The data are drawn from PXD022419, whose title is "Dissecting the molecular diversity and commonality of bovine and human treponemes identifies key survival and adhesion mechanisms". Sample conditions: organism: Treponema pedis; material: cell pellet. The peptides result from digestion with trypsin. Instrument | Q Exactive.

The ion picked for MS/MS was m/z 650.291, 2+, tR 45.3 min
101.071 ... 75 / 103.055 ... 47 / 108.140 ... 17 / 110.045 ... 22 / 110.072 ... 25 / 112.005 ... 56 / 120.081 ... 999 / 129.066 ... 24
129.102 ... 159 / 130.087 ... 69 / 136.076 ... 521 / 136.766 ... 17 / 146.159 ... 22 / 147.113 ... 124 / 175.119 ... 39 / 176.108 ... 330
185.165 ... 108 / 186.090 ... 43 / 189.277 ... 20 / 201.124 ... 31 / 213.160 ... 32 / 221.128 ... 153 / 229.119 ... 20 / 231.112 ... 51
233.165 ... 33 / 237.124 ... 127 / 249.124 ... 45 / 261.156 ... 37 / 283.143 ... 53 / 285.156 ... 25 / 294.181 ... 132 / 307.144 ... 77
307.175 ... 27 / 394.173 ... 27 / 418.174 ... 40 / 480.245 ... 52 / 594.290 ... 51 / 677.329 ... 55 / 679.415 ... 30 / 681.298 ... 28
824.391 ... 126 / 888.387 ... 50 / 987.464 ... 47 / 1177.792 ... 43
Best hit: FTYFM(+15.99)NGEFK (0.99)
Chemical formula: C62H82N12O17S | Matched intensity: 65% | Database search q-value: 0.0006 | Measured neutral mass: 1298.567 Da
Matched peaks: Imm-F at 120.081, y1-H2O at 129.102, y1-NH3 at 130.087, Imm-Y at 136.076, y1 at 147.113, a2 at 221.128, b2-H2O at 231.112, b2 at 249.124, y2 at 294.181, b3-H2O at 394.173, y4 at 480.245, y5 at 594.290, y6-CH4SO at 677.329, y7-CH4SO at 824.391, y7 at 888.387, y8-CH4SO at 987.464